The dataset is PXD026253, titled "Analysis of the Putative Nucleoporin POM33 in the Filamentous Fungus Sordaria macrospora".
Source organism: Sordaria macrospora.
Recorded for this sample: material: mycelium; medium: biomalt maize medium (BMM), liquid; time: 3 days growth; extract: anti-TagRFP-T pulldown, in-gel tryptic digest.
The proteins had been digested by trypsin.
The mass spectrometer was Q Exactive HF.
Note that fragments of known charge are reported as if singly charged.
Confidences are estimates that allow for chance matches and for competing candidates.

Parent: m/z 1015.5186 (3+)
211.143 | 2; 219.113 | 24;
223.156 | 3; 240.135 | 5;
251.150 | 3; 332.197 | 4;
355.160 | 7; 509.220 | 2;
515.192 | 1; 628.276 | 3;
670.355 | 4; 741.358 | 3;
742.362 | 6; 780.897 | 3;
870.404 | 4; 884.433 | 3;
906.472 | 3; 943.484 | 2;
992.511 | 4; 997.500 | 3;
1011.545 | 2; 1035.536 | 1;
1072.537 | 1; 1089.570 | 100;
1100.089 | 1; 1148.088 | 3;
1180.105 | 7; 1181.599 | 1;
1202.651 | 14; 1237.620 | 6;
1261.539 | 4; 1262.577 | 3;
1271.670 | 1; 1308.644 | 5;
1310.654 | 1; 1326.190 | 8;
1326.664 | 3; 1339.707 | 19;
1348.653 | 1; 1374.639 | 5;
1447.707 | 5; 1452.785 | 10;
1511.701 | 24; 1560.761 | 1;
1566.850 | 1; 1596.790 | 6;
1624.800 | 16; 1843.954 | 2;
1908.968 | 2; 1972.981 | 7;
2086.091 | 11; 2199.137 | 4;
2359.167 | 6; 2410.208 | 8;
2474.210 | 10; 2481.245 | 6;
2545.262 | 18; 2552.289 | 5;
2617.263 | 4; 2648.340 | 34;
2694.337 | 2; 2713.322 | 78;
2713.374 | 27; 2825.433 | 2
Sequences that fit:
1. AFLPAADC[Carbamidomethyl]LLEMM[Oxidation]ILHLPSPVTAQAYR, probability 50%
2. AFLPAADC[Carbamidomethyl]LLEM[Oxidation]MILHLPSPVTAQAYR, probability 45%
The doubt is over which residue is modified.
Protein: Elongation factor 2 (SMACR_00852, A0A8S9A7J5)
Residues: 327-353
Protein's organism: Sordaria macrospora
Annotated peaks (top candidate):
992.511 → y9
1089.570 → y10
1202.651 → y11
1339.707 → y12
670.355 → y12++
1452.785 → y13
1843.954 → y16
1972.981 → y17
2086.091 → y18
2199.137 → y19
1100.089 → y19++
2359.167 → y20
1180.105 → y20++
2474.210 → y21
1237.620 → y21++
2545.262 → y22
1308.644 → y23++
2713.374 → y24
219.113 → b2
332.197 → b3
1072.537 → b10
2410.208 → y21-CH4SO
2481.245 → y22-CH4SO
2552.289 → y23-CH4SO
1348.653 → y24-NH3++
211.143 → int. LP
223.156 → int. LH-CO
240.135 → int. PAA
251.150 → int. LH
355.160 → int. PAAD
515.192 → int. PAADC[Carbamidomethyl]
628.276 → int. PAADC[Carbamidomethyl]L